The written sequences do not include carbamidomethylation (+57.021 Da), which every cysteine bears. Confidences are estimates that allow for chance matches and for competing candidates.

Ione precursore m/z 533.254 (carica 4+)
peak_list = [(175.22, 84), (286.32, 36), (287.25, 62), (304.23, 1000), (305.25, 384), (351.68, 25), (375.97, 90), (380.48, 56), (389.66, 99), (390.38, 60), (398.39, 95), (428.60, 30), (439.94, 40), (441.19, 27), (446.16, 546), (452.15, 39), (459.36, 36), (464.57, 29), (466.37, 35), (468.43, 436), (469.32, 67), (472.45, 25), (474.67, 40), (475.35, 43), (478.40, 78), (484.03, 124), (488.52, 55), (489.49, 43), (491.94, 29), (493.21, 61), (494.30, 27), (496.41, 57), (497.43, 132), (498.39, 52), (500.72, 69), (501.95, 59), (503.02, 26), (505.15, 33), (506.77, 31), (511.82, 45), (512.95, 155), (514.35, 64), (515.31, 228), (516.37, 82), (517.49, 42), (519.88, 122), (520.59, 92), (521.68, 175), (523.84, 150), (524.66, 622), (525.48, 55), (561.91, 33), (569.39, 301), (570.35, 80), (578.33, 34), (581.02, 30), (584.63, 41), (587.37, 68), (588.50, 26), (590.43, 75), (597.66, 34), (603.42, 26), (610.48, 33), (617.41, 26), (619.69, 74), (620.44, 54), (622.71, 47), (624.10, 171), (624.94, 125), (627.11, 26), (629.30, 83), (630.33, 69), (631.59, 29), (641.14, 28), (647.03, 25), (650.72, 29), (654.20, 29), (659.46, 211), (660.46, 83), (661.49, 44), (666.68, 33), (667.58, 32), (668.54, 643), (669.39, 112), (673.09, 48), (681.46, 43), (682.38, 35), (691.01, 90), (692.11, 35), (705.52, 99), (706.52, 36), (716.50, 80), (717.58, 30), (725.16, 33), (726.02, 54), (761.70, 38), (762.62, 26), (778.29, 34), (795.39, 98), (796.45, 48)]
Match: LEHLGMNPTAEAYLMM[Oxidation]HR 0.70; else LEHLGMNPTAEAYLM[Oxidation]MHR 0.30
Precursor neutral mass: 2128.987 Da
Assigned peaks, assuming the first:
mz,ion
668.54,y11 2+
446.16,y11 3+
569.39,y9 2+
659.46,y11-H2O 2+
523.84,b10-H2O 2+
497.43,b9 2+
484.03,y12 3+
705.52,b13-H2O 2+
795.39,b7
398.39,b7 2+
175.22,y1
716.50,y12-H2O 2+
493.21,b4
796.45,b7 isotope
494.30,b4 isotope

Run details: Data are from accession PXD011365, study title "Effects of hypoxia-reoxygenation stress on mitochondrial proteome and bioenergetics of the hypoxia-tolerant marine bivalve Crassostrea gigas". Organism(s): Magallana gigas. Sample conditions: material: gill mitochondria; extract: phosphoprotein-enriched mitochondrial proteins. The protein sample was treated with trypsin for digestion. Fragment m/z values are accurate only to about 0.5.